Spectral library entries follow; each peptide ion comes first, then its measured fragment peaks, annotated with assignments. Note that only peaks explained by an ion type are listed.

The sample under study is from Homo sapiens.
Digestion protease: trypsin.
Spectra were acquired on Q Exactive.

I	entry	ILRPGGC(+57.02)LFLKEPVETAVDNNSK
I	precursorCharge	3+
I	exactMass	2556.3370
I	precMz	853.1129
# Mass;Relative;ion
197.127;8;int. PV
234.143;5;y2
242.184;9;int. LK
383.275;18;b3
462.226;21;y4
507.775;10;b9++
564.316;4;b10++
577.253;14;y5
587.283;21;y11++
628.366;5;b11++
676.322;10;y6
683.880;18;b12-H2O++
692.887;76;b12++
715.858;9;y13++
741.412;5;b13++
747.356;9;y7
847.103;11;p-H2O+++
847.439;23;p-NH3+++
848.403;31;y8
855.462;5;b15++
855.966;9;b15++ isotope
867.475;8;b8
977.436;23;y9
1014.545;26;b9
1048.554;11;b19++
1076.515;5;y10
1127.633;47;b10
1156.535;10;y11-NH3
1173.565;100;y11
1255.720;11;b11
1302.602;25;y12
1384.771;21;b12
Est. probability: 0.99

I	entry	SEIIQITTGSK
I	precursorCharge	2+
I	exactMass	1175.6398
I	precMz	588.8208
# Mass;Relative;ion
84.081;5;immonium K-NH3
86.096;61;immonium L/I
129.101;7;y1-H2O
147.112;12;y1
189.086;29;a2
199.179;15;int. II-CO
215.138;15;int. IT
217.080;100;b2
227.173;12;int. II
242.149;5;int. IQ
243.132;7;int. EI
291.165;7;y3
302.169;6;a3
330.164;65;b3
355.232;6;int. IIQ
392.211;11;y4
424.245;6;y8++
443.247;12;b4
480.786;9;y9++
493.258;23;y5
606.340;28;y6
717.373;11;y7-NH3
734.399;58;y7
847.482;55;y8
960.564;25;y9
Est. probability: 0.99

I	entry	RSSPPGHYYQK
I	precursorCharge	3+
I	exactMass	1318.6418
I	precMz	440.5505
# Mass;Relative;ion
101.071;15;immonium Q
110.071;74;immonium H
129.101;100;y1-H2O
130.085;34;y1-NH3
136.075;22;immonium Y
147.112;58;y1
214.615;14;b4++
258.142;12;y2-NH3
331.170;53;b3
360.180;72;b7++
369.680;31;y5++
434.550;15;p-H2O+++
434.878;27;p-NH3+++
438.232;15;y3
523.240;32;b9++
582.294;60;b6
587.270;27;b10++
587.768;29;b10++ isotope
601.296;39;y4
719.354;14;b7
795.367;16;y6
Est. probability: 0.99

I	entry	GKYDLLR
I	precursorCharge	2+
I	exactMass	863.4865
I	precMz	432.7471
# Mass;Relative;ion
84.081;16;immonium K-NH3
86.096;26;immonium L/I
88.039;4;immonium D
136.075;11;immonium Y
169.096;16;b2-NH3
175.118;18;y1
186.123;86;b2
288.201;6;y2
331.174;7;b3-H2O
349.185;11;b3
395.726;4;y6-NH3++
401.284;22;y3
404.238;11;y6++
423.741;4;p-H2O++
424.238;9;p-NH3++
464.211;4;b4
516.309;34;y4
679.372;100;y5
Est. probability: 0.99

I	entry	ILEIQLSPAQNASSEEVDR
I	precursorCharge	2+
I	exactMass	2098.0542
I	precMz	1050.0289
# Mass;Relative;ion
175.118;10;y1
227.175;9;b2
242.149;4;int. IQ
290.146;10;y2
355.233;4;int. IQL
356.215;29;b3
371.192;8;int. EIQ
389.212;4;y3
441.305;3;a4
469.298;12;b4
484.276;7;int. LEIQ
597.354;28;b5
682.451;3;a6
710.437;30;b6
734.326;7;y6
769.476;4;a7
779.459;13;b7-H2O
797.474;25;b7
815.899;4;y15++
821.364;10;y7
872.430;4;y16++
892.402;7;y8
1006.429;12;y9
1041.012;7;p-H2O++
1041.511;11;p-NH3++
1093.632;4;b10
1278.701;3;b12
1302.579;100;y12
1389.611;68;y13
1502.683;26;y14
1630.758;13;y15
Est. probability: 0.99